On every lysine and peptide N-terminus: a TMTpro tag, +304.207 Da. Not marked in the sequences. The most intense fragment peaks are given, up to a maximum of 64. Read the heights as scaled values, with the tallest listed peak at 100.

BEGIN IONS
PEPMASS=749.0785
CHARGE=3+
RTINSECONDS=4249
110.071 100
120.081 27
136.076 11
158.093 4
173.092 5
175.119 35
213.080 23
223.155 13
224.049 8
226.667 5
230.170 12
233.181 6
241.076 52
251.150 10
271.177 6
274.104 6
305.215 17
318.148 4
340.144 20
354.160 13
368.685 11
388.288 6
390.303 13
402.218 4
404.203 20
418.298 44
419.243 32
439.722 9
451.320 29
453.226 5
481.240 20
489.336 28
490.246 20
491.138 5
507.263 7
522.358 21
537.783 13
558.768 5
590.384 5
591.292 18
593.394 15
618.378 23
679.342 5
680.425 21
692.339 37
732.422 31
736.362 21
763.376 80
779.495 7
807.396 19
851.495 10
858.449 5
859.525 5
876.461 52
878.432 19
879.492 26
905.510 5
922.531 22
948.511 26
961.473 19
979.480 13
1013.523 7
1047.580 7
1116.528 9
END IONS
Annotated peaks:
* 305.215 = intact tag
* 451.320 = y1
* 522.358 = y2
* 593.394 = y3
* 679.342 = b4
* 680.425 = y4
* 736.362 = b5
* 779.495 = y5
* 807.396 = b6
* 878.432 = b7
* 961.473 = b8-H2O
* 979.480 = b8
Peptide call: ADMGGAATICSAIVSAAK
Reliability: almost certain
Chemical formula: C83[13C]14H167N21[15N]4O30S2; Protein match: Cytosol aminopeptidase (LAP3, P28838); Taxon: Homo sapiens; Order not fixed by the main ion series: A1-G4, I9-I13

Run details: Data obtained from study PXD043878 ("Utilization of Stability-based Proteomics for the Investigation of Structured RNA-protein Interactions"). Species sampled: Homo sapiens. Sample details: strain: LNCaP; material: nuclear lysate. Digest: trypsin. The fragmentation method was HCD, and the measurements were made on Orbitrap Exploris 480.